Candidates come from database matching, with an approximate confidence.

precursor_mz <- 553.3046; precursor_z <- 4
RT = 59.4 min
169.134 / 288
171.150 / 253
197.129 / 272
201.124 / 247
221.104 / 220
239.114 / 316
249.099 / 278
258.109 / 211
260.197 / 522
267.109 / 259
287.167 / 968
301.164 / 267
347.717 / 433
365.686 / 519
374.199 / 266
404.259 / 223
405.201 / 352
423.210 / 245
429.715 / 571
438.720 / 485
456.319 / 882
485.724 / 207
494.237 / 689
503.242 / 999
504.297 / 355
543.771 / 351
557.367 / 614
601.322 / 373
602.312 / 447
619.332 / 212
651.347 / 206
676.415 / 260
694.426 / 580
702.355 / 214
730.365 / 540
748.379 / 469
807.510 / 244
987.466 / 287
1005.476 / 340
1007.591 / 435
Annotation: 260.197 -> y2, 456.319 -> y4, 557.367 -> y5, 694.426 -> y6, 347.717 -> y6++, 807.510 -> y7, 404.259 -> y7++, 1007.591 -> y9, 504.297 -> y9++, 267.109 -> b2, 423.210 -> b3, 619.332 -> b5, 748.379 -> b6, 438.720 -> b7++, 1005.476 -> b8, 503.242 -> b8++, 602.312 -> b10++, 702.355 -> b12++, 676.415 -> y6-H2O, 249.099 -> b2-H2O, 405.201 -> b3-H2O, 601.322 -> b5-H2O, 301.164 -> b5-H2O++, 730.365 -> b6-H2O, 365.686 -> b6-H2O++, 429.715 -> b7-H2O++, 987.466 -> b8-H2O, 494.237 -> b8-H2O++, 543.771 -> b9-H2O++, 239.114 -> a2, 169.134 -> internal-PV-CO, 197.129 -> internal-PV, 258.109 -> internal-EQ
Hits:
#1 EHRPVEQEVVAEIHTPVLK (almost certain)
Modifications: none | Formula: C98H160N28O30 | Calculated monoisotopic mass: 2209.1855 Da | Precursor error: +1.7 ppm | Share of listed intensity explained: 85% | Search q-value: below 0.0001 | Protein match: A kinase (PRKA) anchor protein 1b isoform X1 (akap1b, A0AC58HB09) | Species: Danio rerio | Precursor neutral mass: 2209.189 Da

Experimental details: The sample was obtained from Danio rerio. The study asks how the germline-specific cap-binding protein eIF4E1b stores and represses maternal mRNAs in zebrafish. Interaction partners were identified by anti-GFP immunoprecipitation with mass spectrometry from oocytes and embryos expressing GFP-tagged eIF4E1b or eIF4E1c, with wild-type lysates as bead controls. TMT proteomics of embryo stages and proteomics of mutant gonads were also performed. Enzyme used for proteolysis: trypsin. Method used for fragmentation: HCD.